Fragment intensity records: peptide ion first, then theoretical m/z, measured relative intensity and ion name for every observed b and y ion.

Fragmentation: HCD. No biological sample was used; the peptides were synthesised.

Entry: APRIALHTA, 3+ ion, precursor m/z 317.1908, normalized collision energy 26
add_peak(430.7587, 100) [b8(2+)] add_peak(439.7640, 41) [y8(2+)] add_peak(191.1026, 19) [y2] add_peak(438.2823, 8) [b4] add_peak(328.1616, 6) [y3]
add_peak(622.4035, 6) [b6] add_peak(391.2376, 4) [y7(2+)] add_peak(441.2456, 3) [y4] add_peak(325.1983, 3) [b3] add_peak(512.2827, 3) [y5]
add_peak(509.3195, 2) [b5] add_peak(219.6448, 1) [b4(2+)] add_peak(255.1634, 1) [b5(2+)] add_peak(625.3668, 1) [y6] add_peak(380.2348, 1) [b7(2+)]
add_peak(163.1028, 1) [b3(2+)] add_peak(169.0972, 1) [b2]

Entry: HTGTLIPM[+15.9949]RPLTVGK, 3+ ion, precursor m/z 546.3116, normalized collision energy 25
add_peak(699.9105, 100) [y13(2+)] add_peak(750.4343, 80) [y14(2+)] add_peak(239.1139, 61) [b2] add_peak(671.3998, 46) [y12(2+)] add_peak(507.7919, 35) [y9(2+)]
add_peak(204.1343, 34) [y2] add_peak(717.4003, 28) [b13(2+)] add_peak(1014.5765, 28) [y9] add_peak(745.9110, 26) [b14(2+)] add_peak(147.1128, 24) [y1]
add_peak(510.2671, 21) [b5] add_peak(623.3511, 16) [b6] add_peak(667.8661, 8) [b12(2+)] add_peak(512.2739, 8) [b9(2+)] add_peak(303.2027, 6) [y3]
add_peak(564.3339, 5) [y10(2+)] add_peak(620.8759, 5) [y11(2+)] add_peak(614.3872, 4) [y6] add_peak(617.3423, 4) [b11(2+)] add_peak(404.2504, 3) [y4]
add_peak(397.1830, 2) [b4]

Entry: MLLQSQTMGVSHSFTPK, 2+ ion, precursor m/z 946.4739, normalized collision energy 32
add_peak(245.1318, 100) [b2] add_peak(244.1656, 65) [y2] add_peak(1406.6732, 45) [y13] add_peak(959.4945, 42) [y9] add_peak(803.4046, 37) [y7]
add_peak(1191.5826, 35) [y11] add_peak(358.2159, 31) [b3] add_peak(1090.5350, 27) [y10] add_peak(716.3726, 20) [y6] add_peak(579.3137, 17) [y5]
add_peak(345.2133, 16) [y3] add_peak(1319.6412, 13) [y12] add_peak(486.2745, 11) [b4] add_peak(1534.7318, 11) [y14] add_peak(824.4116, 10) [y15(2+)]
add_peak(902.4730, 8) [y8] add_peak(147.1128, 7) [y1] add_peak(573.3065, 7) [b5] add_peak(1648.7822, 6) [b15] add_peak(703.8403, 6) [y13(2+)]
add_peak(767.8696, 6) [y14(2+)] add_peak(802.4128, 4) [b7] add_peak(492.2816, 4) [y4] add_peak(1647.8159, 4) [y15] add_peak(701.3651, 3) [b6]
add_peak(1400.6661, 2) [b13] add_peak(1547.7345, 2) [b14] add_peak(596.2950, 2) [y11(2+)] add_peak(1313.6340, 2) [b12] add_peak(880.9536, 2) [y16(2+)]
add_peak(660.3243, 2) [y12(2+)] add_peak(1089.5431, 1) [b10] add_peak(933.4532, 1) [b8] add_peak(990.4747, 1) [b9] add_peak(545.7711, 1) [y10(2+)]
add_peak(657.3207, 1) [b12(2+)] add_peak(480.2509, 1) [y9(2+)]

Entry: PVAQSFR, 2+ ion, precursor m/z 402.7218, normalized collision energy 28
add_peak(608.3151, 100) [y5] add_peak(707.3835, 34) [y6] add_peak(197.1284, 21) [b2] add_peak(537.2780, 12) [y4] add_peak(409.2194, 7) [y3]
add_peak(268.1656, 5) [b3] add_peak(175.1190, 3) [y1] add_peak(322.1874, 1) [y2] add_peak(396.2242, 1) [b4] add_peak(354.1954, 1) [y6(2+)]
add_peak(483.2562, 1) [b5]

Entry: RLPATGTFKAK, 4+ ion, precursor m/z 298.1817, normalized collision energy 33
add_peak(270.1924, 100) [b2] add_peak(218.1499, 23) [y2] add_peak(346.2449, 16) [y3] add_peak(493.3133, 15) [y4] add_peak(147.1128, 13) [y1]
add_peak(651.3824, 10) [y6] add_peak(438.2823, 7) [b4] add_peak(594.3610, 5) [y5] add_peak(376.7187, 2) [y7(2+)] add_peak(297.6841, 2) [y5(2+)]
add_peak(326.1949, 2) [y6(2+)] add_peak(247.1603, 2) [y4(2+)]

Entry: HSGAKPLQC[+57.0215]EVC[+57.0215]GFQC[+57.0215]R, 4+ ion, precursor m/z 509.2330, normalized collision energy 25
add_peak(554.7639, 100) [b10(2+)] add_peak(667.2980, 84) [y5] add_peak(604.2980, 77) [b11(2+)] add_peak(463.2082, 70) [y3] add_peak(712.8241, 41) [b13(2+)]
add_peak(827.3287, 38) [y6] add_peak(490.2426, 22) [b9(2+)] add_peak(610.2766, 21) [y4] add_peak(414.1680, 21) [y6(2+)] add_peak(335.1496, 16) [y2]
add_peak(370.1783, 10) [b10(3+)] add_peak(481.2518, 9) [b5] add_peak(305.6419, 9) [y4(2+)] add_peak(684.3134, 8) [b12(2+)] add_peak(410.2272, 7) [b8(2+)]
add_peak(225.0982, 5) [b2] add_peak(175.1190, 5) [y1] add_peak(334.1527, 4) [y5(2+)] add_peak(232.1077, 4) [y3(2+)] add_peak(353.1568, 4) [b4]
add_peak(786.3583, 3) [b14(2+)] add_peak(403.2011, 3) [b11(3+)] add_peak(346.1979, 2) [b7(2+)] add_peak(456.5447, 2) [b12(3+)] add_peak(241.1295, 1) [b5(2+)]
add_peak(463.7022, 1) [y7(2+)] add_peak(926.3971, 1) [y7] add_peak(819.4471, 1) [b8] add_peak(327.1641, 1) [b9(3+)] add_peak(282.1197, 1) [b3]
add_peak(168.0784, 1) [y2(2+)] add_peak(1108.5204, 1) [b10]